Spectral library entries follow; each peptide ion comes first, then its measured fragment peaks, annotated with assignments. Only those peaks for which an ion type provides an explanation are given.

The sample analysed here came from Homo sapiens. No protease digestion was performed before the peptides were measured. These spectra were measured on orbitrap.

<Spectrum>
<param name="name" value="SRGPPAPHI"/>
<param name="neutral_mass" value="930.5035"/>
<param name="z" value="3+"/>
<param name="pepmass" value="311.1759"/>
<mz_values>70.066 110.072 169.097 199.610 207.124 227.113 235.119 244.139 251.151 269.161 273.167 301.162 366.214 398.216 437.254 534.304</mz_values>
<intensity_values>100 12 2 6 5 7 35 7 2 26 15 66 35 9 2 8</intensity_values>
<label>"imm. P" "imm. H" "int. PA" "b4²⁺" "int. PH-CO" "b2-NH3" "int. PH" "b2" "y2-H2O" "y2" "a3" "b3" "y3" "b4" "y4" "y5"</label>
</Spectrum>
How sure: 99%